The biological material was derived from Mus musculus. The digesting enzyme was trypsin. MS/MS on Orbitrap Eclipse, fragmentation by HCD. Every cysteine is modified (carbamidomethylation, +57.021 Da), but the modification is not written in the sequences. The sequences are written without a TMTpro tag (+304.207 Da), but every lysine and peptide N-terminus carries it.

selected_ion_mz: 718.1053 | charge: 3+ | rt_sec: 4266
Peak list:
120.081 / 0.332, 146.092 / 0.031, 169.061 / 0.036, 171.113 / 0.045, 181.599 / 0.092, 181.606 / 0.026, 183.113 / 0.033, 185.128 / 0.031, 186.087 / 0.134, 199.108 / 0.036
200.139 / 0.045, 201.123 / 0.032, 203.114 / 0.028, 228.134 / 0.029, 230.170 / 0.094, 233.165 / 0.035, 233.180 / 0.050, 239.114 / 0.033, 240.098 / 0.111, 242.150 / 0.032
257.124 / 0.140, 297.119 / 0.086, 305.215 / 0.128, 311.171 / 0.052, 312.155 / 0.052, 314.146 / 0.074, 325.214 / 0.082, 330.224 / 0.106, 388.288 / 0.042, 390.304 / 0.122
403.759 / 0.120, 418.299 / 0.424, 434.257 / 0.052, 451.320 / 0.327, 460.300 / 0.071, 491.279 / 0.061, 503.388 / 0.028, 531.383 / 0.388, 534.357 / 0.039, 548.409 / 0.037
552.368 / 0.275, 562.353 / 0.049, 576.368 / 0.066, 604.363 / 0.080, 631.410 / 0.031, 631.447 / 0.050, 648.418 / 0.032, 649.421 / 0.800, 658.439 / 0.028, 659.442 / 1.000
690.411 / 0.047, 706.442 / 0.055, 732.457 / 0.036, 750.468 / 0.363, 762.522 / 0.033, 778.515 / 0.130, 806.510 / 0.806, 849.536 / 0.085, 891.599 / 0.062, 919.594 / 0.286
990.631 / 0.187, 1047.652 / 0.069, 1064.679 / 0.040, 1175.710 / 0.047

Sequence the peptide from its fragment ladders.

The precursor m/z of 718.1053 at charge 3+ translates to a neutral mass of 2151.294 Da.

y series, reading in from the C-terminus, initial value water plus a proton (19.018):
y1 451.320: +432.302 = K(+304.21)
y2 552.368: +101.048 = T
y3 649.421: +97.053 = P
y4 750.468: +101.047 = T
y5 849.536: +99.068 = V
Between the last y ion and the whole peptide (MH+): 1302.77 = residues not identified by this step

b series | from N-terminus | start H+ (1.007):
b1 418.299: +417.292 = L/I with the terminal +304.21
b2 531.383: +113.084 = L/I
b3 659.442: +128.059 = Q
b4 806.510: +147.068 = F
b5 919.594: +113.084 = L/I
b6 990.631: +71.037 = A
b7 1047.652: +57.021 = G
b8 1175.710: +128.058 = Q

b 1175.710 plus y 849.536 differs from the neutral mass plus two protons by 128.06 = Q

The peptide assignment is LLQFLAGQQVTPTK, for which the calculated mass is 2151.291 Da. The mass differences alone cannot distinguish L from I.

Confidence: high, 99%
Labelled peaks: imm(F) = 120.081; TP-CO internal = 171.113; VT-H2O internal = 183.113; LA internal = 185.128; GQ internal = 186.087; TP internal = 199.108; QV-CO internal = 200.139; VT internal = 201.123; QV internal = 228.134; LQ internal = 242.150; QQ internal = 257.124; tag ion = 305.215; GQQ internal = 314.146; y3^2 = 325.214; a1 = 390.304; b1 = 418.299; y1 = 451.320; a2 = 503.388; b2 = 531.383; y2-H2O = 534.357; y2 = 552.368; y3-H2O = 631.410; a3 = 631.447; y3 = 649.421; b3 = 659.442; y4-H2O = 732.457; y4 = 750.468; a4 = 778.515; b4 = 806.510; y5 = 849.536; a5 = 891.599; b5 = 919.594; b6 = 990.631; b7 = 1047.652; b8 = 1175.710